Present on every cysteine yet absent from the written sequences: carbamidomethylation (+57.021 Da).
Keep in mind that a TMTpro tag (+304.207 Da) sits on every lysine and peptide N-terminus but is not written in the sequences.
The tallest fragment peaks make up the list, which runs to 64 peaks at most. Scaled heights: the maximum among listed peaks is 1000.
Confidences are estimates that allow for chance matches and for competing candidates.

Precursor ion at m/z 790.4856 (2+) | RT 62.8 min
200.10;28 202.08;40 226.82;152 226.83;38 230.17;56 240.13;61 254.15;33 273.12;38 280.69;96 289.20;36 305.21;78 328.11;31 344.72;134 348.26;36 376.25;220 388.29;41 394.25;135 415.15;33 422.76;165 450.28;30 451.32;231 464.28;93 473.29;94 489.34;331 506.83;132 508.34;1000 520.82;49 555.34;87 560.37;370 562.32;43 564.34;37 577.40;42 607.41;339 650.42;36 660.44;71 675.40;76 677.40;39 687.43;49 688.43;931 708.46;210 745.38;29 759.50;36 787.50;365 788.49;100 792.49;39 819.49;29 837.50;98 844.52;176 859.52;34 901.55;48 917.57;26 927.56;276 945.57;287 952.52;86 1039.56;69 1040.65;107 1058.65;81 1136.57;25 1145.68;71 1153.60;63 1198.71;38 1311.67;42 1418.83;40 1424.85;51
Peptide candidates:
1) DAALIAAAQK (0.85)
Modifications: only the fixed ones; Elemental formula: C58[13C]14H124N14[15N]4O20; Calculated mass: 1578.9590 Da; Explained intensity: 7%; Cleavages seen: 6 of 9; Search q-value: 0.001; Observed mass: 1578.957 Da; Order not shown by the fragments: D1-A3, A8-Q9
Marked peaks:
451.32	y(1)+
650.42	y(3)+
792.49	y(5)+
562.32	b(3)+
675.40	b(4)+
859.52	b(6)+
305.21	whole tag
Probable co-eluting peptide: AIAQVGTISANSDETVGK [z=3] - b(2)+ 489.34, y(2)+ 508.34, b(3)+ 560.37, y(3)+ 607.41, b(4)+ 688.43, y(4)+ 708.46, b(5)+ 787.50, y(5)+ 837.50, b(6)+ 844.52, b(7)+ 945.57, y(6)+ 952.52, y(7)+ 1039.56, b(8)+ 1058.65, b(9)+ 1145.68, y(8)+ 1153.60, y(10)+ 1311.67

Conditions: Digestion of the proteins employed trypsin. Which instrument? Orbitrap Fusion Lumos.